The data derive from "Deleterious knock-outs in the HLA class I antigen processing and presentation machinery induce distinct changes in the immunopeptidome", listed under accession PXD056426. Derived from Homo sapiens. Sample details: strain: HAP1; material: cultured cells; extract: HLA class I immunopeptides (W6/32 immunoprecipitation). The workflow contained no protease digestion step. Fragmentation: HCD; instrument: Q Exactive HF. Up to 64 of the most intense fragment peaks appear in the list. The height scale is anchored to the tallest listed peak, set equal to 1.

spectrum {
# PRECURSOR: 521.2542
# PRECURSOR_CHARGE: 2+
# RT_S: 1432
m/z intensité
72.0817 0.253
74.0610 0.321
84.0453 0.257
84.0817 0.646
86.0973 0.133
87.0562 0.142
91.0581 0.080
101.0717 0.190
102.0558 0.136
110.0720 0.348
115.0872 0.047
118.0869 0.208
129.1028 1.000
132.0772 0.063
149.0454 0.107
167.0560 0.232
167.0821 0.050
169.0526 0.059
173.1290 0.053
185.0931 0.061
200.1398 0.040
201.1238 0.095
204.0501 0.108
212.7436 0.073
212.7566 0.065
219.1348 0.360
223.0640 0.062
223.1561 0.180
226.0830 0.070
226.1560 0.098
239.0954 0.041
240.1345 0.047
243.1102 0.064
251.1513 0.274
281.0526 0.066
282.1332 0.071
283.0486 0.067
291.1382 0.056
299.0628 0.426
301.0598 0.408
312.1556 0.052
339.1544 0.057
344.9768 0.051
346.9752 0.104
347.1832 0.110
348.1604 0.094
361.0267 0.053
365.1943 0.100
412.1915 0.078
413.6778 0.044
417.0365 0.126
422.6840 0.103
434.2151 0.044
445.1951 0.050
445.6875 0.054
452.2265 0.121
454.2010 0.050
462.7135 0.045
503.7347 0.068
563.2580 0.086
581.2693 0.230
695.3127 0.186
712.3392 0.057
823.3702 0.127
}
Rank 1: HLNSENQTV, probability 0.99
PTMs: none | Chemical formula: C42H68N14O17 | Calculated mass: 1040.4887 Da | Precursor mass error: +4.9 ppm | Matched intensity: 48% | Residues the ladder does not order: H1-L2
Peak labels: y1+ (118.0869) | y2+ (219.1348) | b2+ (251.1513) | b3+ (365.1943) | b4+ (452.2265) | b5+ (581.2693) | b5++ (291.1382) | b6+ (695.3127) | b6++ (348.1604) | b7+ (823.3702) | b7++ (412.1915) | b8++ (462.7135) | y2-H2O+ (201.1238) | b3-H2O+ (347.1832) | b4-H2O+ (434.2151) | b5-H2O+ (563.2580) | b5-H2O++ (282.1332) | b6-H2O++ (339.1544) | b8-NH3++ (454.2010) | a2+ (223.1561) | imm V (72.0817) | imm T (74.0610) | imm E-H2O (84.0453) | imm L/I (86.0973) | imm N (87.0562) | imm Q (101.0717) | imm E (102.0558) | imm H (110.0720)